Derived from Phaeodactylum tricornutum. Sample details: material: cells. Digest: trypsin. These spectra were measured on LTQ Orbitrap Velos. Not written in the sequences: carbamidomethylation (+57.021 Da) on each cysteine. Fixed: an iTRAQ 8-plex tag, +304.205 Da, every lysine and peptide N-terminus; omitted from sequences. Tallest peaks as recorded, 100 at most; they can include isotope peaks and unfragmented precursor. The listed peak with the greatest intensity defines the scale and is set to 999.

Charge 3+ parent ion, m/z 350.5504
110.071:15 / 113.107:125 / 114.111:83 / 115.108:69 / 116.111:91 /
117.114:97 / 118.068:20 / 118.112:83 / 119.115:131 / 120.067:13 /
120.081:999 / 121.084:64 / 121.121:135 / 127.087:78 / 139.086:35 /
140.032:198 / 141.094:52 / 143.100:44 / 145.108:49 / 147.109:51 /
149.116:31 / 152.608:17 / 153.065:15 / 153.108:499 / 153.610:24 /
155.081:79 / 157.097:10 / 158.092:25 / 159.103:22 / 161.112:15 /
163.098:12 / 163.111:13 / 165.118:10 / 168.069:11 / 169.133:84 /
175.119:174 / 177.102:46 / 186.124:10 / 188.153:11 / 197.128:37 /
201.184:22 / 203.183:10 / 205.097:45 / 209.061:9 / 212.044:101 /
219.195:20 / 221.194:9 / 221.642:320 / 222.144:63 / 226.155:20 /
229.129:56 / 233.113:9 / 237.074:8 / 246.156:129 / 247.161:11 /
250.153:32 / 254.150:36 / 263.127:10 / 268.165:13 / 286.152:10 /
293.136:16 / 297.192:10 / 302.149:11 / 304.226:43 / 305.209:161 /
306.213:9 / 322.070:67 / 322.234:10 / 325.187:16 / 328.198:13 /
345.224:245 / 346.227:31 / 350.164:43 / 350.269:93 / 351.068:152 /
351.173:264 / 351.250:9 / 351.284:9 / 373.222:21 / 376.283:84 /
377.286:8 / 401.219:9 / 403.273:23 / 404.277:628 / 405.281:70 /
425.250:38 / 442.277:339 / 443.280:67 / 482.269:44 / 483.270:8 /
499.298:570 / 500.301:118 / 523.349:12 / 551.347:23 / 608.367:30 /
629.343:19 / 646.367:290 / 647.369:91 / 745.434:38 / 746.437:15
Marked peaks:
ion	m/z
y1 +R	175.12
y2 +A	246.16
y3 +V	345.22
y4 +P	442.28
y4^2	221.64
y5 +G	499.30
y5^2	250.15
y6 +F	646.37
b1 +V	404.28
b2 +F	551.35
b3 +G	608.37
y1-17	158.09
y2-17	229.13
y3-17	328.20
y4-17	425.25
y5-17	482.27
y6-17	629.34
a1	376.28
a2	523.35
internal GP-28	127.09
internal GP	155.08
internal PV-28	169.13
internal FG-28	177.10
internal PV	197.13
internal FG	205.10
internal GPV	254.15
internal PVA	268.17
internal FGP	302.15
internal GPVA	325.19
internal FGPV	401.22
reporter	113.11
reporter	114.11
reporter	115.11
reporter	116.11
reporter	117.11
reporter	118.11
reporter	119.12
reporter	121.12
y4^2 isotope	222.14
y2 isotope	247.16
y3 isotope	346.23
a1 isotope	377.29
b1 isotope	405.28
y4 isotope	443.28
y5-17 isotope	483.27
y5 isotope	500.30
y6 isotope	647.37
Shortlist:
1. VFGPVAR	near certain
Theoretical neutral mass: 1048.6336 Da; Error: -4.0 ppm; Explained intensity: 58%; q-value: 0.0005; Neutral mass: 1048.629 Da